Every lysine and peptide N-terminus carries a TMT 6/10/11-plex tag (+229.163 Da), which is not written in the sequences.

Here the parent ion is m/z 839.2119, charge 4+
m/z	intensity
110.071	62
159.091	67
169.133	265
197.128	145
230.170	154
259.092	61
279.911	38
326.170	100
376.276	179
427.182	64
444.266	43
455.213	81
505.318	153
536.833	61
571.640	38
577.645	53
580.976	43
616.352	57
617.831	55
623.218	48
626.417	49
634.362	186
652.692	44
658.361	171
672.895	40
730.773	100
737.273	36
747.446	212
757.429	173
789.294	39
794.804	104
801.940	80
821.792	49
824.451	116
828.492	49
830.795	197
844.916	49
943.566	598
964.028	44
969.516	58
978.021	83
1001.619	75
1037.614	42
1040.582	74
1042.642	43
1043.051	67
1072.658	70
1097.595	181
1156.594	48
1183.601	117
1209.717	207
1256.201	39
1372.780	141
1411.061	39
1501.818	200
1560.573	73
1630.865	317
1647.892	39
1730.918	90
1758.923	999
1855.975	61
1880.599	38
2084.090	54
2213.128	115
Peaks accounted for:
m/z 110.071: immonium H
m/z 159.091: immonium W
m/z 169.133: internal PV-CO
m/z 197.128: internal PV
m/z 230.170: tag ion
m/z 259.092: internal EE
m/z 326.170: internal PVE
m/z 376.276: y1
m/z 455.213: internal PVEE
m/z 505.318: y2
m/z 536.833: b5^2
m/z 616.352: y3-H2O
m/z 634.362: y3
m/z 747.446: y4
m/z 943.566: y6
m/z 969.516: b12-NH3^2
m/z 978.021: b12^2
m/z 1001.619: b4
m/z 1042.642: y7
m/z 1072.658: b5
m/z 1156.594: b15^2
m/z 1209.717: b6
m/z 1372.780: b7
m/z 1501.818: b8
m/z 1630.865: b9
m/z 1730.918: a10
m/z 1758.923: b10
m/z 1855.975: b11
m/z 2084.090: b13
m/z 2213.128: b14
Best hit: EKVWAHYEEQPVEEVVPVLEEK - firm
Modified residues: only the fixed ones | Elemental formula: C146[13C]12H244N31[15N]3O45 | Monoisotopic mass: 3352.8163 Da | Error: +0.6 ppm | Explained intensity: 67% | Cleavages seen: 17 of 21 | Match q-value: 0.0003

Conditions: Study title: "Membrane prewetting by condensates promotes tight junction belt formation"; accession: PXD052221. Sampled organism(s): Canis lupus familiaris. Sample conditions: strain: MDCK-II. Enzyme used for proteolysis: trypsin. For these measurements the instrument was Orbitrap Fusion Lumos.